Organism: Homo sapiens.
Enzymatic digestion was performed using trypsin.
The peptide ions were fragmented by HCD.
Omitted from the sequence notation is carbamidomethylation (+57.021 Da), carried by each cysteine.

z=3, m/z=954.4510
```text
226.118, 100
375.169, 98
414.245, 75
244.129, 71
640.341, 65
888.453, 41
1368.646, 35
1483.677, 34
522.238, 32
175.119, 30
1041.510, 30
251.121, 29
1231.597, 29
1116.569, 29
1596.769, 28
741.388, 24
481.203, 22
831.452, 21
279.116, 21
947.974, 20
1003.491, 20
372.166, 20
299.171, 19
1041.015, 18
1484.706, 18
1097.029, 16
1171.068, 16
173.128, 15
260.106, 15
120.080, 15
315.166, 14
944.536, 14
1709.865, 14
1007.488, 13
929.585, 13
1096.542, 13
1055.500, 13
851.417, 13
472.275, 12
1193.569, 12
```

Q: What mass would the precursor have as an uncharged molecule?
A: From (m/z − 1.00728) × 3 we get 2860.331 Da.

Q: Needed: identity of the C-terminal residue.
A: R, arginine.

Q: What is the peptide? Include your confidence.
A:
- (+43.01)-SLMFMQWGQLLDHDLDFTPEPAAR (firm)

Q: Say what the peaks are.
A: 226.118 -> b2-H2O | 375.169 -> b3 | 414.245 -> y4 | 244.129 -> b2 | 640.341 -> y6 | 888.453 -> y8 | 1368.646 -> y12 | 1483.677 -> y13 | 522.238 -> b4 | 175.119 -> y1 | 1041.510 -> y18++ 13C | 251.121 -> int MF-CO | 1231.597 -> y11 | 1116.569 -> y10 | 1596.769 -> y14 | 741.388 -> y7 | 481.203 -> int LDHD | 279.116 -> int MF | 947.974 -> y17++ | 1003.491 -> y9 | 372.166 -> int QWG | 299.171 -> int GQL | 1041.015 -> y18++ | 260.106 -> int MQ | 120.080 -> imm(F) | 1709.865 -> y15

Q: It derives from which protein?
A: Myeloperoxidase (MPO, P05164), residues 249 to 272.

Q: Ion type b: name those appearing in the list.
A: b2, b3 and b4.

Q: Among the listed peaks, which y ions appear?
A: y1, y4, y6, y7, y8, y9, y10, y11, y12, y13, y14, y15, y17 and y18.